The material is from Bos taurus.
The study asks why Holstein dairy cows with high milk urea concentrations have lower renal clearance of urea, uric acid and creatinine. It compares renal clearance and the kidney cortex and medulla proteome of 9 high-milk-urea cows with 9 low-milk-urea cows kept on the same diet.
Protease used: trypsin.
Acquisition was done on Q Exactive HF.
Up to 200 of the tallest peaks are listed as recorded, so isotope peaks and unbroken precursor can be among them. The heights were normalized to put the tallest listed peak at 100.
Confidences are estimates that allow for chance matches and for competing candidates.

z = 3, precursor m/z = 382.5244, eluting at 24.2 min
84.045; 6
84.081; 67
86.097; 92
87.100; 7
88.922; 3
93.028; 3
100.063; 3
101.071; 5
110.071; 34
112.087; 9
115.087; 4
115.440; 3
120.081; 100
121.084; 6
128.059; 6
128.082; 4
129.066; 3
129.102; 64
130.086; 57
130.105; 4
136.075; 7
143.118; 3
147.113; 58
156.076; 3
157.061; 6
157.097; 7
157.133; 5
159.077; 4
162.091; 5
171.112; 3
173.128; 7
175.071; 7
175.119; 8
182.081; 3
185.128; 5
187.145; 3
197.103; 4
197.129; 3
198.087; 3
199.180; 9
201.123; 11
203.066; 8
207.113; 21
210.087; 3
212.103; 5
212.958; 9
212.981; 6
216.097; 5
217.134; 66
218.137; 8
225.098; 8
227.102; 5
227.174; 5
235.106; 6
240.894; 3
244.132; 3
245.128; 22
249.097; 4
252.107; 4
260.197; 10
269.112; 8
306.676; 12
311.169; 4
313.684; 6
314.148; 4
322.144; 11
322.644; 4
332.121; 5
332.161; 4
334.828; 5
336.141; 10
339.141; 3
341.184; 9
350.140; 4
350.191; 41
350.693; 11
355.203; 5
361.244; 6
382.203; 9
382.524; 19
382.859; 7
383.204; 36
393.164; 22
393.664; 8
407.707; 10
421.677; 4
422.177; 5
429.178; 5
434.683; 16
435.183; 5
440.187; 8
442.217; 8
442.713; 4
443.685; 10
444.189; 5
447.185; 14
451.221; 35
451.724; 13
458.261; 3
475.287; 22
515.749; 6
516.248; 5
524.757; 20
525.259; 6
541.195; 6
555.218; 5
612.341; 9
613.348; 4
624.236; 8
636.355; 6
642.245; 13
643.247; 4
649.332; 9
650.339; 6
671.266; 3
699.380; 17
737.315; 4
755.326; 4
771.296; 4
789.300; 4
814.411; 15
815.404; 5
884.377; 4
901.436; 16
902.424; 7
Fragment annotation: y1 +K 147.113 | y6 699.380 | y6^2 350.191 | y7 +D 814.411 | y7^2 407.707 | b2 +SI 201.123 | b3 +M 332.161 | b4 +D 447.185 | y1-H2O 129.102 | y1-NH3 130.086 | b3-H2O 314.148 | b4-H2O 429.178 | a2 173.128 | precursor^3 382.524 | imm. Q-NH3 84.045 | imm. K-NH3 84.081 | imm. L/I 86.097 | imm. Q 101.071 | imm. L/I iso1 87.100 | y1-H2O iso1 130.105 | y6^2 iso1 350.693 | precursor^3 iso1 382.859
Leading candidate: SIMDPNQNVK (moderate, 80%)